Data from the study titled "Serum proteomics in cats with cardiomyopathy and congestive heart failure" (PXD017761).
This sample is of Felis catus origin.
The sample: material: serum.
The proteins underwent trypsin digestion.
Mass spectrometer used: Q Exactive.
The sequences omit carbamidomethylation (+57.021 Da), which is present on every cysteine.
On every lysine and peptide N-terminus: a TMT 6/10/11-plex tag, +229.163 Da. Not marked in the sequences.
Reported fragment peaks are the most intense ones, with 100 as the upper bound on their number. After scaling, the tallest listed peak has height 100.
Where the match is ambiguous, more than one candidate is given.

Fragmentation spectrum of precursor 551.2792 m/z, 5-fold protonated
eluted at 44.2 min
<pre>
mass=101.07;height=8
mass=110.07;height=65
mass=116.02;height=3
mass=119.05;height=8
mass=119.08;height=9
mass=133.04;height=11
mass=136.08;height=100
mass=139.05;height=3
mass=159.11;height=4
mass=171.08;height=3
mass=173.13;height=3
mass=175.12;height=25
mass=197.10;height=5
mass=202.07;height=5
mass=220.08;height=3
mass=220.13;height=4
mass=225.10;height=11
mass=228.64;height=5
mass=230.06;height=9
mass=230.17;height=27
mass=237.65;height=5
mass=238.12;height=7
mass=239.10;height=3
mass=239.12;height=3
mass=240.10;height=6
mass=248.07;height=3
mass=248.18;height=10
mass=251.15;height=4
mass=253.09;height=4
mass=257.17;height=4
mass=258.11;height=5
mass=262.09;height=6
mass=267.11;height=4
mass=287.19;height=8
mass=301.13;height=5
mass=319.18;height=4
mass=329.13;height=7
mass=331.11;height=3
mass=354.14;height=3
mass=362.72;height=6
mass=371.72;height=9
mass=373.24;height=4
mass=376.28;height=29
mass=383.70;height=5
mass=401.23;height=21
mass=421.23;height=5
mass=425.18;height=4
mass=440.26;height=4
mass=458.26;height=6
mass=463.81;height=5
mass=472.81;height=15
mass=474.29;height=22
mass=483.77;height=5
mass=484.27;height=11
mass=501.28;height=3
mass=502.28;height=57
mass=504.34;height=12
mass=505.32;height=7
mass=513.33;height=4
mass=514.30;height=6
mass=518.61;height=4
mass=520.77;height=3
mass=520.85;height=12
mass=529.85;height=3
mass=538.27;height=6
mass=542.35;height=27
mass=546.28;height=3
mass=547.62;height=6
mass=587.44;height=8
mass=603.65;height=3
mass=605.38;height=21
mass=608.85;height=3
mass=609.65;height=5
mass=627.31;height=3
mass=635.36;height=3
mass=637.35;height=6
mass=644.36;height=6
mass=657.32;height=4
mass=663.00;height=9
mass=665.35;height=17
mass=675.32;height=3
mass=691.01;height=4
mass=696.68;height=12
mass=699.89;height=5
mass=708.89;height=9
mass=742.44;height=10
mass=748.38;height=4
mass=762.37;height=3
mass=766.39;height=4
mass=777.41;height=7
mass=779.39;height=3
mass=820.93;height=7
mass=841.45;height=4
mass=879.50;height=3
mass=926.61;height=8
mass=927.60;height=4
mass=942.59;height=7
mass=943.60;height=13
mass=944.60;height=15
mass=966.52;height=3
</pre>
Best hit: GNTYTCSVSHEALHSHHTQK (prob. 0.99)
Mass error: +1.6 ppm; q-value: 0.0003; Measured neutral mass: 2751.360 Da
Annotated peaks: 101.07 immonium Q, 110.07 immonium H, 133.04 immonium C(cam), 136.08 immonium Y, 197.10 internal-SH-CO, 220.08 internal-CS-CO, 225.10 internal-SH, 230.06 internal-CS-H2O, 230.17 tag ion, 239.12 internal-HT, 248.07 internal-CS, 262.09 internal-TC, 267.11 internal-HE, 287.19 b1, 354.14 internal-SHE, 362.72 y4-H2O++, 371.72 y4++, 373.24 a2, 376.28 y1, 401.23 b2, 425.18 internal-SHEA, 440.26 y5++, 474.29 a3, 483.77 y6++, 484.27 b3-H2O, 502.28 b3, 504.34 y2, 518.61 y11+++, 547.62 y12+++, 605.38 y3, 608.85 y8++, 609.65 y14+++, 635.36 y9-H2O++, 637.35 a4, 644.36 y9++, 663.00 y15+++, 665.35 b4, 696.68 y16+++, 699.89 y10-H2O++, 708.89 y10++, 742.44 y4, 748.38 b5-H2O, 766.39 b5, 777.41 y11++, 820.93 y12++, 879.50 y5, 966.52 y6